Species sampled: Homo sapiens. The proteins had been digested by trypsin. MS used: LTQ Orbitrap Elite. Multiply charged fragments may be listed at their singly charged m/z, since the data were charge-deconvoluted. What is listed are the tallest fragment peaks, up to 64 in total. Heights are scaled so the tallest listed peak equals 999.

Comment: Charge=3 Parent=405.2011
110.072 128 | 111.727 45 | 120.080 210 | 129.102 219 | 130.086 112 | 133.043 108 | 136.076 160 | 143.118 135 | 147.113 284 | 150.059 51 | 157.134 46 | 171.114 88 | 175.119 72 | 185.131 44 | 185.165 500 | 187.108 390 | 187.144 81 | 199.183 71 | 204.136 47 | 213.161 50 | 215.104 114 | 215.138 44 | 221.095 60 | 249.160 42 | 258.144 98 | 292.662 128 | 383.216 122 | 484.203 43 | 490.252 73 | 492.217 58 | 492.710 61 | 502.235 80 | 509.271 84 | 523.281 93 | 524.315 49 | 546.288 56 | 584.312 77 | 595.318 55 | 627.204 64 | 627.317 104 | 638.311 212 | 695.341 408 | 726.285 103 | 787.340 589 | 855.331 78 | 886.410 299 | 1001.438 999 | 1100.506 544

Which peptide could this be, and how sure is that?
IVDVC[Carbamidomethyl]HDVEK
How sure: 0.99

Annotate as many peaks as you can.
147.113 y1
490.252 y4
627.317 y5
787.340 y6
886.410 y7
1001.438 y8
1100.506 y9
213.161 b2
129.102 y1-H2O
130.086 y1-NH3
258.144 y2-H2O
492.217 y8-H2O++
492.710 y8-NH3++
185.165 a2
187.108 VD-CO internal
215.104 VD internal
110.072 imm(H)
133.043 imm(C(cam))

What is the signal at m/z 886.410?
m/z 886.410 is identified as y7, representing the last 7 residues (VCHDVEK), charge 1+.

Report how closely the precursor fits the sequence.
Referenced to the computed m/z of 405.2009, the error is +0.5 ppm.

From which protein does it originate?
Probable ATP-dependent RNA helicase DDX5 (DDX5, P17844), residues 316 to 325.